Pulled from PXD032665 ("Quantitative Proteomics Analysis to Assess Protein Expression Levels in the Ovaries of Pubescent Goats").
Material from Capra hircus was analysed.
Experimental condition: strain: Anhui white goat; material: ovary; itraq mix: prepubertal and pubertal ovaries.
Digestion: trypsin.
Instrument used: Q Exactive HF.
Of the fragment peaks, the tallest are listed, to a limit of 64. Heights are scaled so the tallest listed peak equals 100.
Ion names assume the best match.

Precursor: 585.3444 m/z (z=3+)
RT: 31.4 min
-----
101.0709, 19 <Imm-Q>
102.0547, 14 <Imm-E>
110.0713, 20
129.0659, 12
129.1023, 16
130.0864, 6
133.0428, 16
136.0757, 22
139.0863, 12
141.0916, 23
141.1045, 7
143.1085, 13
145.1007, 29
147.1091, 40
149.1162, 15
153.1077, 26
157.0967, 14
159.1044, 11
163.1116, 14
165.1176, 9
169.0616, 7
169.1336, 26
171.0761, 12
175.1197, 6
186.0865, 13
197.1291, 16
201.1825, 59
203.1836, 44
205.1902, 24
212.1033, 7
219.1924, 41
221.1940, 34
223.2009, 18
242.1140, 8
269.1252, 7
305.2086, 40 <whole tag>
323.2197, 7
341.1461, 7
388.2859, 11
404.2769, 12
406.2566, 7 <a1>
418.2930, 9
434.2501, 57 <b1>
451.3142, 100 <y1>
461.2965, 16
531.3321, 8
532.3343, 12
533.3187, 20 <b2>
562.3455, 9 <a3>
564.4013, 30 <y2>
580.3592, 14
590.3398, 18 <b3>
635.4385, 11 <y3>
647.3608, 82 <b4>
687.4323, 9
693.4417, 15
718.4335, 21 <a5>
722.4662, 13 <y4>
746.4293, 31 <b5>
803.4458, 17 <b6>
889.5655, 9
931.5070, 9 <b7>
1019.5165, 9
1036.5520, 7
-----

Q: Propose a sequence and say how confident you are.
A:
  [+304.2054]-EVGGVGQTSAIK[+304.2054] (high, 99%)